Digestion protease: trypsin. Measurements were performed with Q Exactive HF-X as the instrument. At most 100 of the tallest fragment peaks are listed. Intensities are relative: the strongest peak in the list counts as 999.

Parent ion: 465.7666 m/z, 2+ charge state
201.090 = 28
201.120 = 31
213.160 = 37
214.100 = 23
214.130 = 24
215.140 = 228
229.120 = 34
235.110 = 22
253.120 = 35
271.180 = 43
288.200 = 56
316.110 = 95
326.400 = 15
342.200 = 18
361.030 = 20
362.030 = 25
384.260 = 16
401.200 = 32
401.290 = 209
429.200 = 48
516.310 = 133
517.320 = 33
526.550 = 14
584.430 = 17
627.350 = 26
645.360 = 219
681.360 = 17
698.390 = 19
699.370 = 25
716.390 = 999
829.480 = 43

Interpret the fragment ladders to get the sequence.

At charge 2+, a precursor m/z of 465.7666 gives a neutral mass of 929.519 Da.

y series, C-terminal end first, starting from the mass of water plus a proton (19.018):
y2 288.200: +269.182 = maybe L/I + R; order not shown
y3 401.290: +113.090 = L/I
y4 516.310: +115.020 = D
y5 645.360: +129.050 = E
y6 716.390: +71.030 = A
y7 829.480: +113.090 = L/I
Gap between the last y ion and the whole peptide (MH+): 101.05 = T

Partial sequence: TLAEDL<269.182>. I and L are not distinguished.

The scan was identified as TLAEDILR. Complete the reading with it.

LR weighs 269.185, for the gap of 269.182.
Peptide mass: 929.518 Da (calculated).

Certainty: 99%
Ions assigned: 716.390 -> y6 | 215.140 -> b2 | 645.360 -> y5 | 401.290 -> y3 | 516.310 -> y4 | 288.200 -> y2 | 429.200 -> internal-LAED | 829.480 -> y7 | 271.180 -> y2-NH3 | 229.120 -> internal-DI | 627.350 -> y5-H2O | 699.370 -> y6-NH3 | 698.390 -> y6-H2O | 384.260 -> y3-NH3